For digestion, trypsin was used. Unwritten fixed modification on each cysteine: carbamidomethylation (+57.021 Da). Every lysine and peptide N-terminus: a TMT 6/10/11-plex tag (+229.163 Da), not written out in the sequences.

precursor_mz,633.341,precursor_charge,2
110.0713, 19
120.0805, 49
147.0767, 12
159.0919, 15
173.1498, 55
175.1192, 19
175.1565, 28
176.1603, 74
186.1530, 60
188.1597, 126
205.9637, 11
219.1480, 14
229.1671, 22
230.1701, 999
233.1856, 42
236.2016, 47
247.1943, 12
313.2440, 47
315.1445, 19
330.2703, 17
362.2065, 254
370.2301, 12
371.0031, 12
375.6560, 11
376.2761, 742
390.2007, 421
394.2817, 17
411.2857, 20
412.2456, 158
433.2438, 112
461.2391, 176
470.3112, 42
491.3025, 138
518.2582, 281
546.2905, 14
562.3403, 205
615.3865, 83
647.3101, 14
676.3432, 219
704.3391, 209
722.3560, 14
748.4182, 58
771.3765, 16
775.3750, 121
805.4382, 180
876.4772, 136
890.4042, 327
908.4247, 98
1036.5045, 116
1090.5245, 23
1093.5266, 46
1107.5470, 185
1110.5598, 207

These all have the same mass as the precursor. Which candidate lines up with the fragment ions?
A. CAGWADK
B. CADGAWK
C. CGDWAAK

Which one? A, CAGWADK.

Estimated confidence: 99%
Fragment ions: 159.0919: imm. W, 230.1701: intact tag, 315.1445: int(AGW), 362.2065: a1, 376.2761: y1, 390.2007: b1, 433.2438: a2, 461.2391: b2, 491.3025: y2, 518.2582: b3, 562.3403: y3, 676.3432: a4, 704.3391: b4, 748.4182: y4, 775.3750: b5, 805.4382: y5, 876.4772: y6, 890.4042: b6